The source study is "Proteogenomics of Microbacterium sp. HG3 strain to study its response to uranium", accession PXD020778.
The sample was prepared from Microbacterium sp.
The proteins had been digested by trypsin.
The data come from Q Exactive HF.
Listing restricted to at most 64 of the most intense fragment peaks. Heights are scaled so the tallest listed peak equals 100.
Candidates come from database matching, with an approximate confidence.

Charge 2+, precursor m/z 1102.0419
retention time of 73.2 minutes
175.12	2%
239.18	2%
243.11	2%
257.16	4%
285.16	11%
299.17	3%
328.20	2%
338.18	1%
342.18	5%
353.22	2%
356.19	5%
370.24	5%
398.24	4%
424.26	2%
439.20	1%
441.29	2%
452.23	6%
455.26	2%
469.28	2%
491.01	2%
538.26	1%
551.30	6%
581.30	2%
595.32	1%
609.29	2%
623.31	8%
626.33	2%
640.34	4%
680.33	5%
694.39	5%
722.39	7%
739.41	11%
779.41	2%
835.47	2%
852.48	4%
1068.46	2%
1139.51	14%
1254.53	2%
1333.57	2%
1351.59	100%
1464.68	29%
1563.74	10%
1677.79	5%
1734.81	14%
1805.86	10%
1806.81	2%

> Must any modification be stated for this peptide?
Yes, it carries carbamidomethylation on C14.

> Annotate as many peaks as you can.
1351.59 -> y11, 1464.68 -> y12, 1139.51 -> y9, 1734.81 -> y15, 285.16 -> AGGV internal, 739.41 -> b9, 1805.86 -> y16, 1563.74 -> y13, 623.31 -> b8-NH3, 722.39 -> b9-NH3, 551.30 -> y4, 452.23 -> y3, 1677.79 -> y14, 342.18 -> VAGN internal, 680.33 -> y5, 370.24 -> a5, 398.24 -> b5, 640.34 -> b8, 852.48 -> b10, 299.17 -> b4, 469.28 -> b6, 1333.57 -> y11-H2O, 835.47 -> b10-NH3, 424.26 -> NVIP internal, 1068.46 -> y8, 175.12 -> y1, 779.41 -> y6, 243.11 -> AGN internal, 1254.53 -> y10, 338.18 -> y2

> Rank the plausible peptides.
IAGGVAGNVIPDAC[+57.0215]EVEVNYR [0.99]